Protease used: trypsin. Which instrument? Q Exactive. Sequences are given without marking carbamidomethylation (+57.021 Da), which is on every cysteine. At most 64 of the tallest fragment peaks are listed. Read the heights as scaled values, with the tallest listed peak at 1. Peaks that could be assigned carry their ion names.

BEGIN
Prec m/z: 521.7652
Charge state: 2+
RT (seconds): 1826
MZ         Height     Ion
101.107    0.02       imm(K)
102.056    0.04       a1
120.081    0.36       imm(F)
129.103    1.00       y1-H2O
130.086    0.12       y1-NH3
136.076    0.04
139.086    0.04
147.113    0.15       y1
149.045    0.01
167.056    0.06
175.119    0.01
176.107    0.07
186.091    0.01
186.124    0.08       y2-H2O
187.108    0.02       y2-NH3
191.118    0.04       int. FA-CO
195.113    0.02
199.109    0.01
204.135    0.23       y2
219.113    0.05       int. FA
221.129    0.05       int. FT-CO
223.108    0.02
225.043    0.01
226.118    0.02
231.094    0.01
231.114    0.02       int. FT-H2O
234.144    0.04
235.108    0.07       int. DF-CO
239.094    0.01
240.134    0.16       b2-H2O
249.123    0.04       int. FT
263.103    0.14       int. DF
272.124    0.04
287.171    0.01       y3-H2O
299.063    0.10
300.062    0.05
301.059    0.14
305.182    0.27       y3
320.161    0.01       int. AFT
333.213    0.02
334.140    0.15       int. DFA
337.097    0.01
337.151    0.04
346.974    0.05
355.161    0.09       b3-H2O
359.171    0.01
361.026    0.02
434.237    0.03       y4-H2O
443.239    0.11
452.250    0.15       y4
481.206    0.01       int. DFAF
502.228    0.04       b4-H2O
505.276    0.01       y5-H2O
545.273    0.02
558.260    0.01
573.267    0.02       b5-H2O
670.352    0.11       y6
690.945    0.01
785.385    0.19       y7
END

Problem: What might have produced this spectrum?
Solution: EKDFAFTGK - 99%

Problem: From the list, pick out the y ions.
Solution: y1, y2, y3, y4, y6 and y7.

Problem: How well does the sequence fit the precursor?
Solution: Calc. m/z 521.7638, error +2.6 ppm.